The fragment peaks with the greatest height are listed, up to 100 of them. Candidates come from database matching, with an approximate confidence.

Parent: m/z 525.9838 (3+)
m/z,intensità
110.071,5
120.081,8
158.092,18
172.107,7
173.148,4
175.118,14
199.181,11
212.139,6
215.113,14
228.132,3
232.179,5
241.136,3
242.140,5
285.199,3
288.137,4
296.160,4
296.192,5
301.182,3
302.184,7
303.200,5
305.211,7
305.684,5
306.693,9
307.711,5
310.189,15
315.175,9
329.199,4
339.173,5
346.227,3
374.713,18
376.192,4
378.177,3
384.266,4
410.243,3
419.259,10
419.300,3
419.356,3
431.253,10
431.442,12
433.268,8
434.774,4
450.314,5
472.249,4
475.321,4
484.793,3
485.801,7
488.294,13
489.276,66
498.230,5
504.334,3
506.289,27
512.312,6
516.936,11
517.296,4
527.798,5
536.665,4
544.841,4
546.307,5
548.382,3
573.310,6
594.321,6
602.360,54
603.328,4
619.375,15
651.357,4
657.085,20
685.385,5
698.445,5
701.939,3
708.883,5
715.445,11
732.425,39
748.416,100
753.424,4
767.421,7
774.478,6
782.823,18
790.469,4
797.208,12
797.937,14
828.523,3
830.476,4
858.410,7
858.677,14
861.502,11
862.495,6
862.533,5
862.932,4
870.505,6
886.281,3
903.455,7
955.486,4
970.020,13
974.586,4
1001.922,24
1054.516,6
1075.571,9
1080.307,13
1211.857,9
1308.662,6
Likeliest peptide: (tmtpro)-NSLEILLGSIGR
Reliability: near certain, 99%
Close rivals: none
Mods: a TMTpro tag on the N-terminus; Molecular formula: C63[13C]7H123N17[15N]2O21; Precursor error: -1.3 ppm; Explained intensity: 37%; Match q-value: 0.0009; Organism: Homo sapiens; Measured neutral mass: 1574.930 Da; Order not shown by the fragments: G8-G11
Ion assignments: 175.118: y1+, 489.276: y5+, 602.360: y6+, 715.445: y7+, 828.523: y8+, 419.259: b1+, 506.289: b2+, 619.375: b3+, 748.416: b4+, 861.502: b5+, 974.586: b6+, 158.092: y1-NH3+, 215.113: y2-NH3+, 472.249: y5-NH3+, 305.211: intact tag

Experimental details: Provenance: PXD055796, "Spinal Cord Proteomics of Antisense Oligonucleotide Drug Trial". The origin of the sample is Homo sapiens. The sample: run type: fraction series; material: spinal cord tissue; extract: high-pH reversed-phase peptide fraction; fraction: 25. The peptides come from proteins digested with trypsin. Tandem mass spectra were obtained on Orbitrap Astral by means of HCD fragmentation.